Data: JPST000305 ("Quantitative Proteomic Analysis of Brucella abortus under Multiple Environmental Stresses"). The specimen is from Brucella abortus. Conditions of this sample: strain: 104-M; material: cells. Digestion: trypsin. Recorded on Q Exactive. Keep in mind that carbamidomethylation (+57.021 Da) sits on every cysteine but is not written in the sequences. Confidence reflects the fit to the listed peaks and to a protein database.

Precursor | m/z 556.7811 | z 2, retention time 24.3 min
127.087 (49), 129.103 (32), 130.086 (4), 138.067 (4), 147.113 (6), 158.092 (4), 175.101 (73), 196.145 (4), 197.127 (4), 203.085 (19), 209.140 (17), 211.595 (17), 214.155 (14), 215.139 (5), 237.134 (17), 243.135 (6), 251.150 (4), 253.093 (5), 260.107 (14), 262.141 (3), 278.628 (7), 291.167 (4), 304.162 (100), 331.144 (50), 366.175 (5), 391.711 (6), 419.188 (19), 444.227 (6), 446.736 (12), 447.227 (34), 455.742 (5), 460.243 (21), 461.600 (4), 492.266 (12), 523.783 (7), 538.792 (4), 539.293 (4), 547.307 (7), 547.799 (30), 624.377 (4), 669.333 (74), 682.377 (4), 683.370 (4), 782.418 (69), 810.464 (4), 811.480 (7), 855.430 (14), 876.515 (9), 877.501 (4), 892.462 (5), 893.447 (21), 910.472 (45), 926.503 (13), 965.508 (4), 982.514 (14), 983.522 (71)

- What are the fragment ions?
  304.162 is y2+ | 669.333 is y5+ | 782.418 is y6+ | 331.144 is b3+ | 910.472 is y7+ | 447.227 is y7-NH3++ | 893.447 is y7-NH3+ | 419.188 is y3+ | 203.085 is b2+ | 260.107 is internal MQ | 446.736 is y7-H2O++ | 278.628 is y4++ | 391.711 is y6++ | 444.227 is b4+ | 366.175 is internal IHD | 253.093 is internal HD | 455.742 is y7++ | 892.462 is y7-H2O+ | 251.150 is internal IH | 158.092 is y1-NH3+

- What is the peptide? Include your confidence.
  * AMQIIHDER (99%)

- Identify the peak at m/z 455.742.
  The identity of the m/z 455.742 peak is y7++: the last 7 residues (QIIHDER), charge 2+.